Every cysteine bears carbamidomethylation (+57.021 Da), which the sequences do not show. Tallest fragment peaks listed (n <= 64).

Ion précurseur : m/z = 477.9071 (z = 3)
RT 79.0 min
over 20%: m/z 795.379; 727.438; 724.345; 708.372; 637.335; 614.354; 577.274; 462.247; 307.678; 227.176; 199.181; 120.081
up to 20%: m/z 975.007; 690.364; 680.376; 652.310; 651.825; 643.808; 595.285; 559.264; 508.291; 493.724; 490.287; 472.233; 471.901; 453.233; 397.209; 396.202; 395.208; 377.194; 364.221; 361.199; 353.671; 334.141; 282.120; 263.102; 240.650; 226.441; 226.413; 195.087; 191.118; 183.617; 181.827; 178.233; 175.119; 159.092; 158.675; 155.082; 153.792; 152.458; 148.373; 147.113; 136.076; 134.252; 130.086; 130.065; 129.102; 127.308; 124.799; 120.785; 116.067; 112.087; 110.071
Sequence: GHSLIEAFDTWR (0.99)
Mods: none; Monoisotopic mass: 1430.6943 Da; Mass error: +3.6 ppm; Bonds covered: 10 of 11; Measured neutral mass: 1430.699 Da; Residues whose order the peaks leave open: G1-H2
What each peak is: imm H at 110.071; imm R-17 at 112.087; imm F at 120.081; imm W at 159.092; y1 at 175.119; b2 at 195.087; LI-28 internal at 199.181; LI internal at 227.176; FD internal at 263.102; b3 at 282.120; AFD internal at 334.141; y5-18^2 at 353.671; y2 at 361.199; b4-18 at 377.194; b4 at 395.208; y3 at 462.247; precursor-18^3 at 471.901; precursor-17^3 at 472.233; b5-18 at 490.287; b5 at 508.291; y4-18 at 559.264; y4 at 577.274; b6 at 637.335; a7 at 680.376; b7-18 at 690.364; b7 at 708.372; y5 at 724.345; y6 at 795.379

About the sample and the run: The enzyme used for digestion was trypsin. Spectra were acquired by HCD fragmentation; the instrument was Orbitrap Fusion Lumos.